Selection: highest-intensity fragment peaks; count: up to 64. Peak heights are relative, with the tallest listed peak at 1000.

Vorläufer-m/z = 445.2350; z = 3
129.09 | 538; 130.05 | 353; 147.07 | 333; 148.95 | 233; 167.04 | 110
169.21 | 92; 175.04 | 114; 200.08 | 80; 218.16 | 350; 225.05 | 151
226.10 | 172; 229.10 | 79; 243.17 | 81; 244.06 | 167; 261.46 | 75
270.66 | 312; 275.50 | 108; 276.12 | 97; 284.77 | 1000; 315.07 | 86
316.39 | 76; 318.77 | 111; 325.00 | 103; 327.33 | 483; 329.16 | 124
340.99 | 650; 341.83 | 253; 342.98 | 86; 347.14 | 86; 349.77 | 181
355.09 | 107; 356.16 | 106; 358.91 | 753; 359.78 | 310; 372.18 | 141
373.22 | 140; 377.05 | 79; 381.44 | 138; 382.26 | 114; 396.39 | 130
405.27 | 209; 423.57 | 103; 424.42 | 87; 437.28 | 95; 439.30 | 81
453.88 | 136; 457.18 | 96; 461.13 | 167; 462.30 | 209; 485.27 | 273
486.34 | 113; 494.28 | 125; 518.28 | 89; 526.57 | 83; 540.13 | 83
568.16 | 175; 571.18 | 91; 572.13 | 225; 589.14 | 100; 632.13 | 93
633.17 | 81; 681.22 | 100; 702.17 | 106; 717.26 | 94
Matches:
- RKAEM[Oxidation]LQNEAK | 99%
Molecular formula: C54H96N18O19S
Error: +0.9 ppm
Matched intensity: 20%
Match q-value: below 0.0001
Source protein: Laminin subunit beta-1 (LAMB1, P07942)
Protein positions: 1717-1727
Taxon: Homo sapiens
Annotated peaks:
147.07	y1
218.16	y2
347.14	y3
461.13	y4
485.27	b4
316.39	b5²⁺
437.28	b7²⁺
494.28	b8²⁺
200.08	y2-H2O
329.16	y3-H2O
129.09	a1 or y1-H2O
486.34	b4+i

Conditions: Material from Homo sapiens was analysed. The sample: run type: fraction series; material: subcutaneous adipose tissue; fraction: gel slice 1. The digest was prepared with trypsin. The data come from Orbitrap Fusion Lumos. Low-resolution MS/MS; allow 0.5 m/z on fragment masses.